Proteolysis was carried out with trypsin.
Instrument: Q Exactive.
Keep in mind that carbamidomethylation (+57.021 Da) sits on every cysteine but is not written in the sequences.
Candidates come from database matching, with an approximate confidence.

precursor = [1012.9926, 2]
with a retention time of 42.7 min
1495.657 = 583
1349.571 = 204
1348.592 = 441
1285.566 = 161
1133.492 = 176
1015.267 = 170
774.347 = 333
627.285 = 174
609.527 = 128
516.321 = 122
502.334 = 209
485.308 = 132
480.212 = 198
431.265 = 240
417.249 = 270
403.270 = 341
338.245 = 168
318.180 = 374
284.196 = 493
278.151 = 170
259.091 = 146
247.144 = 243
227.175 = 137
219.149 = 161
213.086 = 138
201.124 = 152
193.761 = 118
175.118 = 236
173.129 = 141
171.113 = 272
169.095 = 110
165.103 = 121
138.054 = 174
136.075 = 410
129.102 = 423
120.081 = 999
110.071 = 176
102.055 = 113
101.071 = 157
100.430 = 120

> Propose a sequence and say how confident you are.
1) LGLFVFSQEMVFFSDMK (0.99)

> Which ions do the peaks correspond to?
278.151 y2
480.212 y4
627.285 y5
774.347 y6
1133.492 y9
1348.592 y11
1495.657 y12
171.113 b2
284.196 b3
431.265 b4
129.102 y1-H2O
403.270 a4
219.149 int FV-CO
247.144 int FV
318.180 int GLF
417.249 int GLFV
101.071 Imm-Q
102.055 Imm-E
120.081 Imm-F

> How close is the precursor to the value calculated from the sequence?
The expected m/z is 1012.9966, making the error -4.0 ppm.

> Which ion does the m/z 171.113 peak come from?
Ion: b2. m/z: 171.113. Corresponds to the first 2 residues (LG), charge 1+.

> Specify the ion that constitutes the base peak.
m/z 120.081 is identified as Imm-F, representing the immonium ion of phenylalanine.